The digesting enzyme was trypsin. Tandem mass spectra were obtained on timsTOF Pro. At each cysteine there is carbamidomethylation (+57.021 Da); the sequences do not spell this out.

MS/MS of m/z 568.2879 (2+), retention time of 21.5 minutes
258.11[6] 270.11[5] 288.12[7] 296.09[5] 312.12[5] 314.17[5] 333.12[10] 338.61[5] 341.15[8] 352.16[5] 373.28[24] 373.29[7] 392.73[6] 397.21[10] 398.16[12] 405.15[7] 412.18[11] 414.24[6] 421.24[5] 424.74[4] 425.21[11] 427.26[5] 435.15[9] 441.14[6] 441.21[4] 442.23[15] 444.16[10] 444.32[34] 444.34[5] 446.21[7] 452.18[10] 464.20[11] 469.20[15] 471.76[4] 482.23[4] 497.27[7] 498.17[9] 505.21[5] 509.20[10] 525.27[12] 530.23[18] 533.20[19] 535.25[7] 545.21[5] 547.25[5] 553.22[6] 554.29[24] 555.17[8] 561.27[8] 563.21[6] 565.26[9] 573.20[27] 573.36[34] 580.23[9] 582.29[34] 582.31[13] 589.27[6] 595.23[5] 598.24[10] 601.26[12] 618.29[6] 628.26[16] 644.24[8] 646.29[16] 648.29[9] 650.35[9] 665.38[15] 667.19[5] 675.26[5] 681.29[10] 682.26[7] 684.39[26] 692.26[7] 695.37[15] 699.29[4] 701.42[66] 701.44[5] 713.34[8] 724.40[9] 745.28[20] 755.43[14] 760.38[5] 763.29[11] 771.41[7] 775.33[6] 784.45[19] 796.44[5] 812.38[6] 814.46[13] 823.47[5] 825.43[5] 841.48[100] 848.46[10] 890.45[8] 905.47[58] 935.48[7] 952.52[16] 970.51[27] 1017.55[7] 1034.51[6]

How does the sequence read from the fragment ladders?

Neutral mass 1134.561 Da (precursor m/z 568.2879, 2+).

We read the y series from the C-terminus, starting from water plus a proton (19.018):
y? 373.28: +354.26 = a gap (residues unknown)
y? 444.32: +71.04 = A
y? 573.36: +129.04 = E
y? 701.42: +128.06 = Q
y? 848.46: +147.04 = M(+15.99)
y? 905.47: +57.01 = G
y? 1034.51: +129.04 = E
Final y -> MH+: 101.06 = T

The b ladder begins at 1.007 (a proton) and is read from the N-terminus:
b? 288.12: +287.11 = a gap that may be T + W (this step gives no order)
b? 435.15: +147.03 = M(+15.99)
b? 563.21: +128.06 = Q
b? 692.26: +129.05 = E
b? 763.29: +71.03 = A
Beyond the last b ion, up to the whole peptide (MH+, less water): 354.27 = a gap (residues unknown)

Result: TEGM(ox)QEA<gap 354.26>, incomplete where a mass is shown.

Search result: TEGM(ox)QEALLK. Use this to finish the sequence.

354.26 Da is LLK, whose residues add up to 354.263.
Peptide mass: 1134.559 Da (calculated).

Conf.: 99%
Annotated peaks: 270.11: b3-H2O, 288.12: b3, 314.17: int. EAL, 333.12: int. GM(ox)Q, 373.28: y3, 405.15: int. M(ox)QE, 427.26: int. EALL, 435.15: b4, 442.23: int. QEAL, 444.32: y4, 563.21: b5, 573.36: y5, 684.39: y6-NH3, 692.26: b6, 699.29: b7-CH4SO, 701.42: y6, 745.28: b7-H2O, 763.29: b7, 784.45: y7-CH4SO, 812.38: b8-CH4SO, 841.48: y8-CH4SO, 848.46: y7, 905.47: y8, 1034.51: y9